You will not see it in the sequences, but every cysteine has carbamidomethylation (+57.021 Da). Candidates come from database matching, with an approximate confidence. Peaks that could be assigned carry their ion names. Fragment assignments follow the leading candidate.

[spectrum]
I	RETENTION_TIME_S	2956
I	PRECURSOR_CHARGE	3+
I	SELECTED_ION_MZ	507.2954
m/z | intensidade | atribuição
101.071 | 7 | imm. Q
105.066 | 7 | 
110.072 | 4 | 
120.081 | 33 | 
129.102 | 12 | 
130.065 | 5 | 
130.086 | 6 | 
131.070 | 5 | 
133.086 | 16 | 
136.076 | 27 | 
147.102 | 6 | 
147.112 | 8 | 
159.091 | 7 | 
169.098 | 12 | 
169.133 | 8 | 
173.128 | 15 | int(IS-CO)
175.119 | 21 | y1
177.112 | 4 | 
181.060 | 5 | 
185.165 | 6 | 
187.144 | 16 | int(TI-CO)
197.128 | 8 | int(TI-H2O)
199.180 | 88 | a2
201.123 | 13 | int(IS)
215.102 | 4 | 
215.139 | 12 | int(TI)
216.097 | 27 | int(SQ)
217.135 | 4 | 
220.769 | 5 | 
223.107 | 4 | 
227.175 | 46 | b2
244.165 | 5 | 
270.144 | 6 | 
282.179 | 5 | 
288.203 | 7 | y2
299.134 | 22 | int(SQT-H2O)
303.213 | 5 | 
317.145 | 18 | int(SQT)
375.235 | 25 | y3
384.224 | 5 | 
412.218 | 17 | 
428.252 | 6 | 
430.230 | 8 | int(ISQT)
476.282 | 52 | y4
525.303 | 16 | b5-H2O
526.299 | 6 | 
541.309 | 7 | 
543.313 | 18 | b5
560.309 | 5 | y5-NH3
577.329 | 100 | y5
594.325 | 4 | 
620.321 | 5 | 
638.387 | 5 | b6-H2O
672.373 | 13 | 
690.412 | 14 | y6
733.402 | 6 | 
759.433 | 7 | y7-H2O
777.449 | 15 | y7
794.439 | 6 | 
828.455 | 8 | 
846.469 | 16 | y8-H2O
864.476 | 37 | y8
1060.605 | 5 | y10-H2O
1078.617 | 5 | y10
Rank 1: LISQTISSLTTSLR
Estimated probability: 0.99
Modified residues: none | Elemental formula: C65H118N18O23 | Calculated mass: 1518.8617 Da | Bonds covered: 11 of 13 | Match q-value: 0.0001 | Measured neutral mass: 1518.864 Da

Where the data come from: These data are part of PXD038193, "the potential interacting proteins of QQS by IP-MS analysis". The sample was sourced from Arabidopsis thaliana. Experimental condition: material: anthers; time: flower stage 12-15; genotype: QQS overexpression (35S:QQS-GFP); extract: anti-GFP immunoprecipitation. The enzyme used for digestion was trypsin. Note that the data were acquired on LTQ with HCD fragmentation.